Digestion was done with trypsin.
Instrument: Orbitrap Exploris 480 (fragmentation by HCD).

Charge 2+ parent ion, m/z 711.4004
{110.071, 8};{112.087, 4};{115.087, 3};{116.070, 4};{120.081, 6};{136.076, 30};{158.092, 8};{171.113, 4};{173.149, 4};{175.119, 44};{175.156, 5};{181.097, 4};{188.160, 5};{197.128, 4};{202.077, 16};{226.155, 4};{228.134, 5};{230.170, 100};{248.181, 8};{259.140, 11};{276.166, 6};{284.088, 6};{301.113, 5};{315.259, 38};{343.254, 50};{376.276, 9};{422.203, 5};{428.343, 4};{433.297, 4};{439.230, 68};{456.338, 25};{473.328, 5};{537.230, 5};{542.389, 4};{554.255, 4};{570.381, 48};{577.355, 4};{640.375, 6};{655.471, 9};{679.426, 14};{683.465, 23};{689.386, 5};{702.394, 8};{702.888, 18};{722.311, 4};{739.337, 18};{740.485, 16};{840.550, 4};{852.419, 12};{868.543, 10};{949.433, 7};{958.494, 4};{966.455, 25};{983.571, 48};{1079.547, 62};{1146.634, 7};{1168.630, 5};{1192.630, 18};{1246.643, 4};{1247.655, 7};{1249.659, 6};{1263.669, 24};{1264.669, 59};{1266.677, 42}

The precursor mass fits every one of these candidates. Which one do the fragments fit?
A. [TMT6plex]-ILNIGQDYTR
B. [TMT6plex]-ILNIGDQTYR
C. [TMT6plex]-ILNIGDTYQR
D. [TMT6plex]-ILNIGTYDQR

[TMT6plex]-ILNIGQDYTR (A). b and y ion matches: 16 for A, 12 for B, 10 for C and 10 for D.

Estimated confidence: 99%
Fragment assignments: immonium R-NH3 = 112.087 | immonium Y = 136.076 | y1-NH3 = 158.092 | internal IG = 171.113 | y1 = 175.119 | internal LN = 228.134 | intact tag = 230.170 | y2-NH3 = 259.140 | y2 = 276.166 | internal GQD = 301.113 | a1 = 315.259 | b1 = 343.254 | y3-NH3 = 422.203 | a2 = 428.343 | y3 = 439.230 | b2 = 456.338 | y4-NH3 = 537.230 | a3 = 542.389 | y4 = 554.255 | b3 = 570.381 | a4 = 655.471 | b4 = 683.465 | precursor-H2O++ = 702.394 | precursor-NH3++ = 702.888 | y6-NH3 = 722.311 | y6 = 739.337 | b5 = 740.485 | a6 = 840.550 | y7 = 852.419 | b6 = 868.543 | y8-NH3 = 949.433 | y8 = 966.455 | b7 = 983.571 | y9 = 1079.547 | b8 = 1146.634